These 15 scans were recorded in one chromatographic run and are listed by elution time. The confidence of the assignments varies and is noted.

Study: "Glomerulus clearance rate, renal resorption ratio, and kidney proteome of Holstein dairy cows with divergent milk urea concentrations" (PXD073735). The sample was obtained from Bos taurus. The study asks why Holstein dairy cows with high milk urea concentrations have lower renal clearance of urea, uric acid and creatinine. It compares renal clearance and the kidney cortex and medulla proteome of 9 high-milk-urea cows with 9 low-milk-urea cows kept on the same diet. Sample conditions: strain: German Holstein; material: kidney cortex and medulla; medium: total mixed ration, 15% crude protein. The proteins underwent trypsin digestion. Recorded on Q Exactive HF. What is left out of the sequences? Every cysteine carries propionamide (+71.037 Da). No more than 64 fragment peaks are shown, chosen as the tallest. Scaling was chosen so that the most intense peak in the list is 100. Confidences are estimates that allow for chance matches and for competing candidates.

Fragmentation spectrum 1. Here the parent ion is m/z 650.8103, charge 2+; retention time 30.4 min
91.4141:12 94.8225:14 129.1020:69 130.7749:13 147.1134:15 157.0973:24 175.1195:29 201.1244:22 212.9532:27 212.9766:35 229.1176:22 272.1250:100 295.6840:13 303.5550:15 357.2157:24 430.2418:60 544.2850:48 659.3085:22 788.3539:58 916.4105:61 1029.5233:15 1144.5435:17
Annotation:
175.1195	y1
430.2418	y4
544.2850	y5
659.3085	y6
788.3539	y7
916.4105	y8
157.0973	b2
272.1250	b3
129.1020	a2
201.1244	int. DL-CO
229.1176	int. DL
Likeliest peptide: GVDLQEN(deam)NPASR 0.95 / GVDLQENN(deam)PASR 0.05
Mods: deamidation on N7
Bond coverage: 8 of 11
Residues the ladder does not order: G1-V2, P9-S11

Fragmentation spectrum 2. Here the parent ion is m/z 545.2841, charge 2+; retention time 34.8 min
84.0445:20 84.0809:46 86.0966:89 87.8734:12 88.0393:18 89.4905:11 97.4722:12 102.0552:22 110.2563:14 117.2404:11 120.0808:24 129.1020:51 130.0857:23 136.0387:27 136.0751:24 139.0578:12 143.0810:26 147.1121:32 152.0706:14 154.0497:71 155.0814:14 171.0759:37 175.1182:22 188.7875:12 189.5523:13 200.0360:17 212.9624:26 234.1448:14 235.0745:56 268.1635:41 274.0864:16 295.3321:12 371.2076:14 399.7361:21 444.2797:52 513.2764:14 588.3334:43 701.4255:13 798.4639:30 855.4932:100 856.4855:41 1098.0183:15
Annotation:
147.1121	y1
234.1448	y2
444.2797	y4
588.3334	y6
701.4255	y7
798.4639	y8
399.7361	y8^2+
855.4932	y9
235.0745	b2
129.1020	y1-H2O
130.0857	y1-NH3
171.0759	b2-CH4SO
274.0864	b3-H2O
155.0814	int. GP
268.1635	int. GPL
84.0809	imm(K-NH3)
86.0966	imm(L/I)
Likeliest peptide: SM(ox)GPLGSPLSK 0.99
Mods: oxidation on M2
Bond coverage: 7 of 10
Residues the ladder does not order: S1-M2, G6-S7, P8-L9

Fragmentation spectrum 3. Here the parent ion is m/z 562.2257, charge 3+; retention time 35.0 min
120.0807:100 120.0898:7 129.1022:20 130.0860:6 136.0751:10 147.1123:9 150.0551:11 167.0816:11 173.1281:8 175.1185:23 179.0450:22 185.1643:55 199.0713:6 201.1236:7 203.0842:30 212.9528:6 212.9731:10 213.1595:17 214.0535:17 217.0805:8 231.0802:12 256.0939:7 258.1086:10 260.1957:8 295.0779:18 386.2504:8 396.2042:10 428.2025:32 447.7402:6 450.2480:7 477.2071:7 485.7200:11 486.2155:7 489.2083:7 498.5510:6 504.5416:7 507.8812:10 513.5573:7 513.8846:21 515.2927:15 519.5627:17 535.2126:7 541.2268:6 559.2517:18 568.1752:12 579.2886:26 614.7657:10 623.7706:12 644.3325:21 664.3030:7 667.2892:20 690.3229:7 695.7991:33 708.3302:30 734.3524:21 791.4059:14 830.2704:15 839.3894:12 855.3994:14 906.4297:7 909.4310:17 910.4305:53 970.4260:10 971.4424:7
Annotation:
175.1185	y1
450.2480	y3
579.2886	y4
708.3302	y5
855.3994	y6
428.2025	y6^2+
970.4260	y7
485.7200	y7^2+
559.2517	y8^2+
623.7706	y9^2+
667.2892	y10^2+
695.7991	y11^2+
507.8812	y12^3+
295.0779	b2
568.1752	b5
830.2704	b7
386.2504	y3-CH4SO
515.2927	y4-CH4SO
644.3325	y5-CH4SO
690.3229	y5-H2O
791.4059	y6-CH4SO
396.2042	y6-CH4SO^2+
906.4297	y7-CH4SO
477.2071	y7-NH3^2+
614.7657	y9-H2O^2+
199.0713	int. SE-H2O
217.0805	int. SE
120.0807	imm(F)
Likeliest peptide: M(diox)MGSEFDFEEM(ox)KR 0.50 / MM(diox)GSEFDFEEM(ox)KR 0.40

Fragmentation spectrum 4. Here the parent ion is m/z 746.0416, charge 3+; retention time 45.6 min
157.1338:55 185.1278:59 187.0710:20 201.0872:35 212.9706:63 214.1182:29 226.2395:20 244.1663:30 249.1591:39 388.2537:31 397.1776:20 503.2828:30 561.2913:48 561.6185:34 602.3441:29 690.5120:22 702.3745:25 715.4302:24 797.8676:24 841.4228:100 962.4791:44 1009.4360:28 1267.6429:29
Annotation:
388.2537	y3
503.2828	y4
602.3441	y5
715.4302	y6
1267.6429	y12
841.4228	y16^2+
185.1278	b2
561.2913	y10-H2O^2+
157.1338	a2
187.0710	int. EG
201.0872	int. AE
Likeliest peptide: IAEGPSPTSEGASEAHLVDLQK 0.90
Mods: none
Bond coverage: 7 of 21
Residues the ladder does not order: I1-A2, E3-S6, P7-E10, G11-H16, L20-K22

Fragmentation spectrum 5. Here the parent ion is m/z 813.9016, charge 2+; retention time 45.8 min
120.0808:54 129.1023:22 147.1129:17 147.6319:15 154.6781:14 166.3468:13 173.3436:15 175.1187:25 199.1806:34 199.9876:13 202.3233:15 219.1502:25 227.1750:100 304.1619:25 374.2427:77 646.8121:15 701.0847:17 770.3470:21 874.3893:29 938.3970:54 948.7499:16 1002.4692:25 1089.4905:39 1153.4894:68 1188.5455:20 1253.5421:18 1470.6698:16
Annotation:
175.1187	y1
938.3970	y9
1153.4894	y11
227.1750	b2
374.2427	b3
1089.4905	y11-CH4SO
199.1806	a2
120.0808	imm(F)
Likeliest peptide: ILFVSQGSEM(ox)ASQGR isolated at M+1 0.90
Mods: oxidation on M10
Bond coverage: 5 of 14
Residues the ladder does not order: S5-Q6, G7-G14

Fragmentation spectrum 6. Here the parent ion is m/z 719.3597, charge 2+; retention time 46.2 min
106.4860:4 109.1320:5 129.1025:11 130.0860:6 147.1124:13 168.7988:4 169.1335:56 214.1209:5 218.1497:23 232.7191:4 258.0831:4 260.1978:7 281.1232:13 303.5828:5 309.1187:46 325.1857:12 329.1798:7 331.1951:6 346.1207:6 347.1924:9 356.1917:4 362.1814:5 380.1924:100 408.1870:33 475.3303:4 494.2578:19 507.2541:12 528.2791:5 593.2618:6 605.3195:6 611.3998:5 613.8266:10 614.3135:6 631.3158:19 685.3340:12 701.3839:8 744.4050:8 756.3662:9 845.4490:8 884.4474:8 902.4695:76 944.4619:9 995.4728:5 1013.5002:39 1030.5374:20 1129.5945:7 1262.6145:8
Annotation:
147.1124	y1
218.1497	y2
347.1924	y3
494.2578	y4
631.3158	y5
744.4050	y6
845.4490	y7
902.4695	y8
1030.5374	y9
1129.5945	y10
613.8266	y11^2+
309.1187	b4
408.1870	b5
593.2618	b7
944.4619	b10
129.1025	y1-H2O
130.0860	y1-NH3
329.1798	y3-H2O
884.4474	y8-H2O
1013.5002	y9-NH3
507.2541	y9-NH3^2+
605.3195	y11-NH3^2+
281.1232	a4
380.1924	a5
325.1857	int. PVQ
Likeliest peptide: GD(-h2o)GPVQGTIHFEAK 0.85 / none of these 0.15
Mods: dehydration on D2
Bond coverage: 11 of 13
Residues the ladder does not order: G1-G3

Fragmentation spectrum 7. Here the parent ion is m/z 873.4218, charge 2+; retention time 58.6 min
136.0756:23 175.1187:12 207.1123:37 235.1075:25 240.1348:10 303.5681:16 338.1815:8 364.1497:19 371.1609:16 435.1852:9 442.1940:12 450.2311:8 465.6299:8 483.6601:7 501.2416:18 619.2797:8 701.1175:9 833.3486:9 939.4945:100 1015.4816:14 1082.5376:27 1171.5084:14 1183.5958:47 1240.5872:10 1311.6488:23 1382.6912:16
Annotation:
175.1187	y1
338.1815	y2
501.2416	y3
939.4945	y7
1082.5376	y8
1183.5958	y9
1311.6488	y10
1382.6912	y11
235.1075	b2
364.1497	b3
435.1852	b4
207.1123	a2
136.0756	imm(Y)
Likeliest peptide: AYEAQTE(me)PVLEYYR 0.90
Mods: methylation on E7
Bond coverage: 9 of 13
Residues the ladder does not order: A1-Y2, P8-E11

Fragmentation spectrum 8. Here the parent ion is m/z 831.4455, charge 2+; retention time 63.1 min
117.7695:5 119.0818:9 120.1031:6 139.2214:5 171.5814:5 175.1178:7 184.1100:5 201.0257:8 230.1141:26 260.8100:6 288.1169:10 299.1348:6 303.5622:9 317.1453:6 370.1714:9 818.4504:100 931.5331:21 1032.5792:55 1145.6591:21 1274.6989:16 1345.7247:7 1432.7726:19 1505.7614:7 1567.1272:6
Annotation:
175.1178	y1
818.4504	y7
931.5331	y8
1032.5792	y9
1145.6591	y10
1274.6989	y11
1345.7247	y12
1432.7726	y13
230.1141	b2
317.1453	b3
299.1348	b3-H2O
370.1714	b4-H2O
288.1169	int. SAE
Likeliest peptide: TQSAEITIPVTFQAR 0.99
Mods: none
Bond coverage: 8 of 14
Residues the ladder does not order: T1-Q2, P9-A14

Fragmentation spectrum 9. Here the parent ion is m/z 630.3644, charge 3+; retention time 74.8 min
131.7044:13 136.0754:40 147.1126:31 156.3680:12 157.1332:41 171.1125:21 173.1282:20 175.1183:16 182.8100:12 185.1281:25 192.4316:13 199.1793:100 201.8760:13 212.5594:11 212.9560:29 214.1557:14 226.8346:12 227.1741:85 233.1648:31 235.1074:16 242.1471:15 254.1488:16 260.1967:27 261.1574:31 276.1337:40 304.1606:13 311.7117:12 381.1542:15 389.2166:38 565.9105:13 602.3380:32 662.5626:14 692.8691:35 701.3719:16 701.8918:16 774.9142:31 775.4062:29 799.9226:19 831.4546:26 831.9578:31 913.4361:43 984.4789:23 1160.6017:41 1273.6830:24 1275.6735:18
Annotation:
147.1126	y1
260.1967	y2
1160.6017	y10
1273.6830	y11
701.3719	y12^2+
774.9142	y13^2+
831.4546	y14^2+
227.1741	b2
692.8691	y12-NH3^2+
199.1793	a2
389.2166	int. LFQ
831.9578	y14^2+ iso1
Likeliest peptide: ILLFQISEDVNKVELK isolated at M+1 0.90
Mods: none
Bond coverage: 7 of 15
Residues the ladder does not order: S7-E14

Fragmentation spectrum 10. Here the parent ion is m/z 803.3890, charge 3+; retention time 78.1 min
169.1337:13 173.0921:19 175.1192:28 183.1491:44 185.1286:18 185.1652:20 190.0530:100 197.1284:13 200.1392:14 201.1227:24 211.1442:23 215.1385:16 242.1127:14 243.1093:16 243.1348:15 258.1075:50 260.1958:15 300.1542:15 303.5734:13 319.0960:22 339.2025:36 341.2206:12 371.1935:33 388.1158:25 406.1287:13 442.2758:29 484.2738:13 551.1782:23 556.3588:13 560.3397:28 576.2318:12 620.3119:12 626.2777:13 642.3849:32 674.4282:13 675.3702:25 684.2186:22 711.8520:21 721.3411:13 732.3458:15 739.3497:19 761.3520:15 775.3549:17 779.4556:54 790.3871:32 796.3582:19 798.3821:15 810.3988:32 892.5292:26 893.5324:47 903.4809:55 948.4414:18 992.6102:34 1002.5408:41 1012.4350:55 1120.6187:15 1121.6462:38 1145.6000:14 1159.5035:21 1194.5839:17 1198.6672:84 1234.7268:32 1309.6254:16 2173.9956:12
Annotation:
260.1958	y2
796.3582	y6
1012.4350	y8
1159.5035	y9
173.0921	b2
626.2777	b7
810.3988	b9
242.1127	b3-H2O
Likeliest peptide: ATSN(deam)GPPLAPLQTFTDEEM(ox)MIK 0.50 / ATSN(deam)GPPLAPLQTFTDEEMM(ox)IK 0.35 / none of these 0.15

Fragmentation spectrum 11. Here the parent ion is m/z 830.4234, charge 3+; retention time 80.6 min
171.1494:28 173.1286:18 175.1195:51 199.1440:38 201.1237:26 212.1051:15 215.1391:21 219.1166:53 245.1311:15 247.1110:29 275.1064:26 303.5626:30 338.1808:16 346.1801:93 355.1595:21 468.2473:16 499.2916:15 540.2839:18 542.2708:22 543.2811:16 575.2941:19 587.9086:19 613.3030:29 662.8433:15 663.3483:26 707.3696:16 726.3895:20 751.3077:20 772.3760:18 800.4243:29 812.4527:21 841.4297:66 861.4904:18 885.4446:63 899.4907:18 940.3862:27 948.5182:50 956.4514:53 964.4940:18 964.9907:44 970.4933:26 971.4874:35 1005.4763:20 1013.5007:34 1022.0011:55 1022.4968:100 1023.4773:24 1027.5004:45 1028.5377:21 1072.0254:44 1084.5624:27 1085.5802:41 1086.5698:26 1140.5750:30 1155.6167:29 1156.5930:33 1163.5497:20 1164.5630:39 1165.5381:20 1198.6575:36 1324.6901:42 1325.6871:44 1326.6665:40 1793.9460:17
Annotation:
175.1195	y1
338.1808	y2
540.2839	y4
800.4243	y6
899.4907	y7
1156.5930	y10
1324.6901	y12
662.8433	y12^2+
1086.5698	y23^2+
1163.5497	b14
751.3077	b10-H2O
663.3483	y12^2+ iso1
1164.5630	b14 iso1
1325.6871	y12 iso1
Likeliest peptide: EEGAGGPGGGPALLPAEGAVFLTTYR isolated at M+2 0.90
Mods: none
Bond coverage: 8 of 25
Residues the ladder does not order: E1-G3, A4-L14, P15-A16, E17-A19, F21-L22

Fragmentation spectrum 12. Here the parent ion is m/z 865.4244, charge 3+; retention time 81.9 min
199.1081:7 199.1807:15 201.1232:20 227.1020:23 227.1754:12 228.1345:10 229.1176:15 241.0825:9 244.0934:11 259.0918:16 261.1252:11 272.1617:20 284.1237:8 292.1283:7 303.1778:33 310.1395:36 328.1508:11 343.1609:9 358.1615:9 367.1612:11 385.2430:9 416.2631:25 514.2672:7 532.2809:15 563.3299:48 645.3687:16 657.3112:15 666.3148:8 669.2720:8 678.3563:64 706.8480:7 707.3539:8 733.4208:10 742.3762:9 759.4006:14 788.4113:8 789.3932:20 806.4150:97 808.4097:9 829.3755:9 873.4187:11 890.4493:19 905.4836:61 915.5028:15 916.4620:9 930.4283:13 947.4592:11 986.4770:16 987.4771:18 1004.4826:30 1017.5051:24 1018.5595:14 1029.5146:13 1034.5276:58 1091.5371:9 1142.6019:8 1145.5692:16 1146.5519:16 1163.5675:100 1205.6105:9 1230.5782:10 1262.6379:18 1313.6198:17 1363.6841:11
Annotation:
303.1778	y2
416.2631	y3
563.3299	y4
678.3563	y5
806.4150	y6
905.4836	y7
1034.5276	y8
1163.5675	y9
1262.6379	y10
1363.6841	y11
272.1617	b3
385.2430	b4
532.2809	b5
645.3687	b6
759.4006	b7
890.4493	b8
947.4592	b9
1004.4826	b10
1230.5782	b12
788.4113	y6-H2O
789.3932	y6-NH3
1017.5051	y8-NH3
1145.5692	y9-H2O
1146.5519	y9-NH3
514.2672	b5-H2O
742.3762	b7-NH3
873.4187	b8-NH3
930.4283	b9-NH3
986.4770	b10-H2O
987.4771	b10-NH3
1313.6198	b13-H2O
199.1081	int. PE-CO
199.1807	int. IL-CO
201.1232	int. TV
227.1020	int. PE
227.1754	int. IL
228.1345	int. LN
229.1176	int. VE
241.0825	int. EE-H2O
244.0934	int. QD
259.0918	int. EE
261.1252	int. LM(ox)
284.1237	int. GPE
310.1395	int. PET-H2O
328.1508	int. PET
343.1609	int. VQD
358.1615	int. VEE
Likeliest peptide: TGILM(ox)LNMGGPETVEEVQDFLQR isolated at M+1 0.99
Mods: oxidation on M5
Bond coverage: 18 of 22
Residues the ladder does not order: T1-I3, P11-E12, Q22-R23

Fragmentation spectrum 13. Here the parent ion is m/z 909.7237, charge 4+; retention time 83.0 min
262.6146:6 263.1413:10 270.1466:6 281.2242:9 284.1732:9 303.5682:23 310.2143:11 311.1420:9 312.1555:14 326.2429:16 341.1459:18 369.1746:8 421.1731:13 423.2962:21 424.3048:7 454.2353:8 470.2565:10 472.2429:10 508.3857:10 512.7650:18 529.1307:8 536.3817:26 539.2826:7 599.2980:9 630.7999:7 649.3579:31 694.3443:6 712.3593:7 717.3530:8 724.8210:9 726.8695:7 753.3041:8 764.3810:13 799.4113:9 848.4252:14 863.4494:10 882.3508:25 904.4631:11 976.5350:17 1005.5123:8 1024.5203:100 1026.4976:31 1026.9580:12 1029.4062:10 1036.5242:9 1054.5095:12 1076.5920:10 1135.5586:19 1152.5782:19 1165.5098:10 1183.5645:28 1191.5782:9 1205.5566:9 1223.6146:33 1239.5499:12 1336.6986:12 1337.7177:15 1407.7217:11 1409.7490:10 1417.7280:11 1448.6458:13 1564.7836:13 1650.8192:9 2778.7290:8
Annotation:
284.1732	y2
470.2565	y3
599.2980	y4
799.4113	y6
1024.5203	y8
512.7650	y8^2+
1152.5782	y9
1223.6146	y10
1336.6986	y11
1407.7217	y12
904.4631	y16^2+
326.2429	b3
423.2962	b4
536.3817	b5
1417.7280	b13
1564.7836	b14
1135.5586	y9-NH3
508.3857	a5
341.1459	int. PDQ
Likeliest peptide: VLLPIPDQEGPEEFYVLSEAALAQPQSLEWHK isolated at M+2 0.90
Mods: none
Bond coverage: 15 of 31
Residues the ladder does not order: V1-L3, P6-E13, Y15-V16, L17-A20, P25-Q26, S27-L28, H31-K32

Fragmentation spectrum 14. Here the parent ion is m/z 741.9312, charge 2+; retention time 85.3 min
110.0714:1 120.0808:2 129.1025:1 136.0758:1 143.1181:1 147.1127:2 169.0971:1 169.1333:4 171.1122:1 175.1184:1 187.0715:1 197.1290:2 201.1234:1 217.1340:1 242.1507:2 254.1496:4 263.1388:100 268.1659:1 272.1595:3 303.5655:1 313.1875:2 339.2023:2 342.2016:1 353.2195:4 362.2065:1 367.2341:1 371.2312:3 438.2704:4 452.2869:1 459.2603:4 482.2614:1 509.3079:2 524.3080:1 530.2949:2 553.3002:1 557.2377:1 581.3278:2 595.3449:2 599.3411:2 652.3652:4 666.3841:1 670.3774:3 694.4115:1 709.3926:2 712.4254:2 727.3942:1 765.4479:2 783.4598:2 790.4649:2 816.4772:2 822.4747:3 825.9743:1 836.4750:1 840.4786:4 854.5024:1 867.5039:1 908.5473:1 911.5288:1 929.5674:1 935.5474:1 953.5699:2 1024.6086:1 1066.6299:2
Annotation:
263.1388	y2
362.2065	y3
459.2603	y4
530.2949	y5
171.1122	b2
272.1595	b3
371.2312	b4
599.3411	b6
712.4254	b7
783.4598	b8
840.4786	b9
953.5699	b10
1024.6086	b11
254.1496	b3-H2O
353.2195	b4-H2O
452.2869	b5-H2O
581.3278	b6-H2O
694.4115	b7-H2O
765.4479	b8-H2O
822.4747	b9-H2O
935.5474	b10-H2O
143.1181	a2
169.0971	int. AP
169.1333	int. PV-CO
197.1290	int. PV
201.1234	int. TV
242.1507	int. LAG
268.1659	int. APV
313.1875	int. AGLA
339.2023	int. GLAP
342.2016	int. VEL
120.0808	imm(F)
Likeliest peptide: GITVVELAGLAPVPF 0.99
Mods: none
Bond coverage: 11 of 14
Residues the ladder does not order: G1-I2, V5-E6, P14-F15

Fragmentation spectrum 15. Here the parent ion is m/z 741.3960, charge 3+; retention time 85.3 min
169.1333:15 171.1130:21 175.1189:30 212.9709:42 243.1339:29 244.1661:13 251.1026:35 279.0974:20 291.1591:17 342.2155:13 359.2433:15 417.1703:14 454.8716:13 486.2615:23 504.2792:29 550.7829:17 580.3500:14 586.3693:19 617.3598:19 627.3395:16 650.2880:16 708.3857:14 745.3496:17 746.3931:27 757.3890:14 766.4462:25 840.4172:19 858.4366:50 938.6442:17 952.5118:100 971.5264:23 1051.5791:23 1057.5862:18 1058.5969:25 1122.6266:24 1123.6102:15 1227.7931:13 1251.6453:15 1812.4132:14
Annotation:
580.3500	y5
766.4462	y7
952.5118	y9
1051.5791	y10
1122.6266	y11
1251.6453	y12
745.3496	b8
858.4366	b9
971.5264	b10
840.4172	b9-H2O
171.1130	a2
Likeliest peptide: TPGFDVAGIIEAVGESVSAFKK 0.90
Mods: none
Bond coverage: 8 of 21
Residues the ladder does not order: T1-G8, G14-E15, S16-V17, S18-K22